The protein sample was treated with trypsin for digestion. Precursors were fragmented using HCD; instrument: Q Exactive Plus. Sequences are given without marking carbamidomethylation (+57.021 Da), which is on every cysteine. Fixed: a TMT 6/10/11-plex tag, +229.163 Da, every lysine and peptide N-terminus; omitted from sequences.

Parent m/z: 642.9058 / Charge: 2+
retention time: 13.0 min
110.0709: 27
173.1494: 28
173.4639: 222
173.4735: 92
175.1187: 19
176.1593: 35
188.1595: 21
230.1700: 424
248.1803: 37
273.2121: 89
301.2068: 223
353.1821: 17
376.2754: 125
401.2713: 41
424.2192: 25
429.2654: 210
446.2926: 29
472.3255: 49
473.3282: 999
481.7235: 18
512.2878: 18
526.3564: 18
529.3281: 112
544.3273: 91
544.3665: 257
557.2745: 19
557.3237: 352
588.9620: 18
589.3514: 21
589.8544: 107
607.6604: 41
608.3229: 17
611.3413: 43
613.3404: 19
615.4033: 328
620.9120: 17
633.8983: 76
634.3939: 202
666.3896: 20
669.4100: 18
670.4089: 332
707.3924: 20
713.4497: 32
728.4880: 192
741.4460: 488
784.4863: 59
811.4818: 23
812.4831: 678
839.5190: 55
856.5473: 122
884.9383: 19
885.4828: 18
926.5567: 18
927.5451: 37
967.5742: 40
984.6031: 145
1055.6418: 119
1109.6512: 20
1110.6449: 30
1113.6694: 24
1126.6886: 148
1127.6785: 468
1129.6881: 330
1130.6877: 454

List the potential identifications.
AQQLAAPK
Match confidence: very strong, 99%

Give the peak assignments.
y1 376.2754, y2 473.3282, y3 544.3665, y4 615.4033, y5 728.4880, y6 856.5473, y7 984.6031, b1 301.2068, b2 429.2654, b3 557.3237, b4 670.4089, b5 741.4460, b6 812.4831, y3-H2O 526.3564, y6-NH3 839.5190, y7-NH3 967.5742, a1 273.2121, a2 401.2713, a3 529.3281, a5 713.4497, a6 784.4863, parent-H2O 2+ 633.8983, parent-NH3 2+ 634.3939, whole tag 230.1700

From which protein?
Ubiquitin-like modifier HUB1 (CTHT_0006510, G0RYF5, Chaetomium thermophilum), residues 145 to 152.

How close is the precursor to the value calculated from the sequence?
Calc. m/z 642.9056, error +0.3 ppm.